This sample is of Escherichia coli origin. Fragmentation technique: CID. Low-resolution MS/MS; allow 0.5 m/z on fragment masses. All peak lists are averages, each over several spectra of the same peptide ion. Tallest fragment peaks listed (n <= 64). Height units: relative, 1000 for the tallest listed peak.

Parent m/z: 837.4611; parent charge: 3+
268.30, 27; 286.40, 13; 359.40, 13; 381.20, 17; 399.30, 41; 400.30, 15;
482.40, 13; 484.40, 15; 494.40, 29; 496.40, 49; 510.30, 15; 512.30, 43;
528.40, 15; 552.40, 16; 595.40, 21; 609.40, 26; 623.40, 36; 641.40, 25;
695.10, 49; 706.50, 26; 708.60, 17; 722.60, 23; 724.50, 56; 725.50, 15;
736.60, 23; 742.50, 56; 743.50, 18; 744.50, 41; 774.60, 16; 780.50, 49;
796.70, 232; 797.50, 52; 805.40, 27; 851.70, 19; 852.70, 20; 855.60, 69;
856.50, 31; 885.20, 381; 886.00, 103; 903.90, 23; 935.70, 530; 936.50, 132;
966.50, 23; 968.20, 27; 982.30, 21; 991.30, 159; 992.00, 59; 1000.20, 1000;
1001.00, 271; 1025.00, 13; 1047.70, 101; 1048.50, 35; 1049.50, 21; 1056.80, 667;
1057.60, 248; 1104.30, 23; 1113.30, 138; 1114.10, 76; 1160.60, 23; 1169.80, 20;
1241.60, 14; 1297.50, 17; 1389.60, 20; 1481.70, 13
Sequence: ATLLIETLPAVFQM[Oxidation]DEILHALR - secure
Elemental formula: C114H188N28O33S | Matched intensity: 67% | Residues whose order the peaks leave open: A1-L3, P9-A10, F12-M14, D15-E16, H19-R22
What each peak is: b3-H2O (268.30); b4 (399.30); b4 iso1 (400.30); b5-H2O (494.40); y4 (496.40); b5 (512.30); y5 (609.40); b6-H2O (623.40); b6 (641.40); y11 2+ (695.10); y6 (722.60); b7-H2O (724.50); b7-H2O iso1 (725.50); b7 (742.50); b7 iso1 (743.50); y12 2+ (744.50); b8 (855.60); b8 iso1 (856.50); y15 2+ (885.20); y16 2+ (935.70); y8 (966.50); y17-H2O 2+ (991.30); y17 2+ (1000.20); y18-H2O 2+ (1047.70); y18 2+ (1056.80); y19 2+ (1113.30)